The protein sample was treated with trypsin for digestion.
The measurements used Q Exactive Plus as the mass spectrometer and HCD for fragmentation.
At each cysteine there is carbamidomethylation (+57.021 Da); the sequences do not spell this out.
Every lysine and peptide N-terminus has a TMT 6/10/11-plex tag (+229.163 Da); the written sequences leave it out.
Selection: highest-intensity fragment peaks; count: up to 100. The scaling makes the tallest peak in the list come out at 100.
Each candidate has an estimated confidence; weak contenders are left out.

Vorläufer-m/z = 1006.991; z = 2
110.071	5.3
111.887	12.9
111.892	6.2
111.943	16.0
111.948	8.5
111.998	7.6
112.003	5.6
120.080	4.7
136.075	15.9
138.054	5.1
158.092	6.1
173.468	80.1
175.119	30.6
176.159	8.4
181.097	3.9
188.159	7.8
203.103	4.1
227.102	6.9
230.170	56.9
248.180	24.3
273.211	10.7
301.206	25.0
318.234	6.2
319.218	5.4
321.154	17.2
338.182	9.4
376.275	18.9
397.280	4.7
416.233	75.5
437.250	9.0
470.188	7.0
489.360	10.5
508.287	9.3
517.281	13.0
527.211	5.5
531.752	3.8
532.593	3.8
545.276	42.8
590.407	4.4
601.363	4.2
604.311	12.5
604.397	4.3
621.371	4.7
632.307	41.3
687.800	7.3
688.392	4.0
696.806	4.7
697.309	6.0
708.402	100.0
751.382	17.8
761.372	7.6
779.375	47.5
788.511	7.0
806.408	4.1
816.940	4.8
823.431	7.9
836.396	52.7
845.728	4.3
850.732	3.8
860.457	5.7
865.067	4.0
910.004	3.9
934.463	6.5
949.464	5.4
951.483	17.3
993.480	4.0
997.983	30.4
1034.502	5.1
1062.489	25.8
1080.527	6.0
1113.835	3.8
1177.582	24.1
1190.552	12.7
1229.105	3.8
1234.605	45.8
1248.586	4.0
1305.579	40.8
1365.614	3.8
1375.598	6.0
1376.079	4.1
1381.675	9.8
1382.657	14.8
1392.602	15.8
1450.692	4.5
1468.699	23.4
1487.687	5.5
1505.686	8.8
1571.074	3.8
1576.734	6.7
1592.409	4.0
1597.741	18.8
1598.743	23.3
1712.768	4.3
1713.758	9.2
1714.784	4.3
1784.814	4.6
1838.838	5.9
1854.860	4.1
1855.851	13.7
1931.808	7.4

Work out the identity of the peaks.
175.119 [y1], 338.182 [y2], 437.250 [y3], 508.287 [y4], 621.371 [y5], 708.402 [y6], 823.431 [y7], 951.483 [y8], 1080.527 [y9], 1177.582 [y10], 1234.605 [y11], 1381.675 [y12], 1468.699 [y13], 1597.741 [y14], 1712.768 [y15], 301.206 [b1], 416.233 [b2], 545.276 [b3], 632.307 [b4], 779.375 [b5], 836.396 [b6], 1062.489 [b8], 1190.552 [b9], 1305.579 [b10], 1392.602 [b11], 1505.686 [b12], 1576.734 [b13], 1838.838 [b15], 158.092 [y1-NH3], 321.154 [y2-NH3], 806.408 [y7-NH3], 934.463 [y8-NH3], 1450.692 [y13-H2O], 761.372 [b5-H2O], 1375.598 [b11-NH3], 1487.687 [b12-H2O], 273.211 [a1], 517.281 [a3], 604.311 [a4], 751.382 [a5], 1034.502 [a8], 997.983 [precursor-H2O(2+)], 227.102 [internal-PE], 470.188 [internal-PEQD], 120.080 [immonium F], 136.075 [immonium Y], 230.170 [cleaved tag], 1598.743 [y14+i]

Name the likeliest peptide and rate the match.
ADESFGPEQDSIAVYR
Assignment confidence: 0.99

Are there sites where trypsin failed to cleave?
Zero missed sites.

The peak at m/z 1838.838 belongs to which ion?
m/z 1838.838 is labelled b15, which refers to the first 15 residues (ADESFGPEQDSIAVY), charge 1+.